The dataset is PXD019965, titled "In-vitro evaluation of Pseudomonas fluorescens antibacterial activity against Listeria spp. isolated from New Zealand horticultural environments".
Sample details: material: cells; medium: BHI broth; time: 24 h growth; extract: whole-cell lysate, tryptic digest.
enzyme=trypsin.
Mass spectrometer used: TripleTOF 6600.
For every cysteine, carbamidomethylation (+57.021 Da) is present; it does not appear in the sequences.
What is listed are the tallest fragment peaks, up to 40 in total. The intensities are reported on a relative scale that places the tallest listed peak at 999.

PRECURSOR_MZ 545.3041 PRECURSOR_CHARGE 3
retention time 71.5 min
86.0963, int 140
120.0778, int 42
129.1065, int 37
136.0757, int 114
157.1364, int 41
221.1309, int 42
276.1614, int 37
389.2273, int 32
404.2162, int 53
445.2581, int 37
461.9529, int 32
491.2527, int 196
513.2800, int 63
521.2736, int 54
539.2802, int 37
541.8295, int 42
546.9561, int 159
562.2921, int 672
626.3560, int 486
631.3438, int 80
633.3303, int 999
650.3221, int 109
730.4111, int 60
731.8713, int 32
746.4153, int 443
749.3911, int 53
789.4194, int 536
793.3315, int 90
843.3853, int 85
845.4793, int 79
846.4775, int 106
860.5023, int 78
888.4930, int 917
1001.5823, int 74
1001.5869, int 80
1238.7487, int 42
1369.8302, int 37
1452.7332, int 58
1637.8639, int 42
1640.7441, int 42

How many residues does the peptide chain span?
14 residues.

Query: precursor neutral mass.
1632.890 Da, calculated as (m/z − 1.00728) × 3.

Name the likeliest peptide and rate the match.
RLENLYVLAASQTR (0.99)

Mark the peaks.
[(86.0963, "L/I immonium"), (136.0757, "Y immonium"), (276.1614, "y2"), (491.2527, "y4"), (513.2800, "b4"), (562.2921, "y5"), (626.3560, "b5"), (633.3303, "y6"), (730.4111, "b13^2"), (746.4153, "y7"), (789.4194, "b6"), (845.4793, "y8"), (860.5023, "a7"), (888.4930, "b7"), (1001.5823, "b8")]

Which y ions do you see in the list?
y2, y4, y5, y6, y7 and y8.

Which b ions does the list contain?
b4, b5, b6, b7, b8 and b13.